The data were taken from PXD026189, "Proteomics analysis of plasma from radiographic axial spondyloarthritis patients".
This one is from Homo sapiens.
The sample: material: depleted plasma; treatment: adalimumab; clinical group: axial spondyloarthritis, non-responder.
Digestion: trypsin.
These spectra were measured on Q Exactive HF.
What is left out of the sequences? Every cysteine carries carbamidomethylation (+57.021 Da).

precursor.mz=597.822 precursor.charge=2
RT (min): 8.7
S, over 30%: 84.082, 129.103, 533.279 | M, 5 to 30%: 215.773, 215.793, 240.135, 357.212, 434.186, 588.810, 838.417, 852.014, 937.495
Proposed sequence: KEVYIKN(+0.98)GDK (confidence 0.85)
Mods: deamidation on N7 | Share of listed intensity explained: 73% | Bond coverage: 3 of 9 | Protein: Complement factor B (CFB, P00751) | Protein's organism: Homo sapiens
Peak annotations: y4 434.186, y7 +YIK 838.417, y8 +V 937.495, b3 +KEV 357.212, y1-H2O 129.103, b2-H2O 240.135, prec-H2O^2+ 588.810, imm(K-NH3) 84.082